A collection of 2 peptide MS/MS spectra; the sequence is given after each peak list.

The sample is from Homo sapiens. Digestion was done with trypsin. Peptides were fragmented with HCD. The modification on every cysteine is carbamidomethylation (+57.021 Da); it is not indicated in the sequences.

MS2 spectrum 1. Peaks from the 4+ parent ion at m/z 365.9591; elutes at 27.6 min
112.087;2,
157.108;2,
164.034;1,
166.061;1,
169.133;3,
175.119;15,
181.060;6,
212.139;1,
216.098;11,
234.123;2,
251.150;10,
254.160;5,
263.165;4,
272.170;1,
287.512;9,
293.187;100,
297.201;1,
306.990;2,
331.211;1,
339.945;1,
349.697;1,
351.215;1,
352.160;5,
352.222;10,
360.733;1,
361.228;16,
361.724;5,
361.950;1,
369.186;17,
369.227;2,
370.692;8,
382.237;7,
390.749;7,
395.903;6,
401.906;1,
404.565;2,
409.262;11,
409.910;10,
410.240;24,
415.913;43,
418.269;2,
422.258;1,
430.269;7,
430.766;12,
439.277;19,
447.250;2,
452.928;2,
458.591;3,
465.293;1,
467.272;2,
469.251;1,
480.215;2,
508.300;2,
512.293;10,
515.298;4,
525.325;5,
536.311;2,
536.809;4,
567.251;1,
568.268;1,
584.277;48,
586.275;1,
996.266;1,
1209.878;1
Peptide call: SQPRDPVRPPRR (99%)
Fragment ions: 293.187 [y7^3+], 584.277 [b5], 415.913 [y10^3+], 439.277 [y7^2+], 369.186 [PRD internal], 175.119 [y1], 430.766 [y7-NH3^2+], 216.098 [b2], 382.237 [y6-NH3^2+], 390.749 [y6^2+], 254.160 [PR internal], 525.325 [y4], 263.165 [y4^2+], 508.300 [y4-NH3], 157.108 [y1-H2O], 112.087 [immonium R-NH3], 567.251 [b5-NH3], 351.215 [RPP internal], 469.251 [b4]

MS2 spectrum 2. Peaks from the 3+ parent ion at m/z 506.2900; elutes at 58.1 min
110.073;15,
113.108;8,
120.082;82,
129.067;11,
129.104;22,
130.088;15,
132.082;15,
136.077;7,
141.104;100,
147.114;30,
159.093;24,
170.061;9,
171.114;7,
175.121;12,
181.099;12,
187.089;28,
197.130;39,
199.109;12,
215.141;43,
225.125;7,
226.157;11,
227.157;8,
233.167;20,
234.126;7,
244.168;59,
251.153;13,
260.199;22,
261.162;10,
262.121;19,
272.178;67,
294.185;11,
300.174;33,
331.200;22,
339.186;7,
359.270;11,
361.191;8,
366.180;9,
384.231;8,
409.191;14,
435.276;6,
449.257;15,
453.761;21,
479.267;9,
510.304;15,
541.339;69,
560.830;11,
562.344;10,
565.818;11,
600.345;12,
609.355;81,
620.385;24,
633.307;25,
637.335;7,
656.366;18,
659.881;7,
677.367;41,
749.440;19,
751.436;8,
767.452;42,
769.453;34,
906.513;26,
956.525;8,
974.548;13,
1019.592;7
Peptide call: LWPTLHLDPLSPK (99%)
Fragment ions: 609.355 [y11^2+], 541.339 [y5], 272.178 [a2], 244.168 [y2], 215.141 [TL internal], 677.367 [PTLHLD internal], 197.130 [TL-H2O internal], 769.453 [y7], 300.174 [b2], 147.114 [y1], 906.513 [y8], 159.093 [immonium W], 331.200 [y3], 129.104 [y1-H2O], 453.761 [y8^2+], 656.366 [y6], 110.073 [immonium H], 130.088 [y1-NH3], 510.304 [y9^2+], 449.257 [PTLH internal], 251.153 [LH internal], 199.109 [PT internal], 181.099 [PT-H2O internal], 600.345 [y11-H2O^2+], 560.830 [y10^2+], 226.157 [y2-H2O], 562.344 [PTLHL internal], 479.267 [LHLD internal], 366.180 [HLD internal], 751.436 [y7-H2O], 171.114 [PT-CO internal], 1019.592 [y9]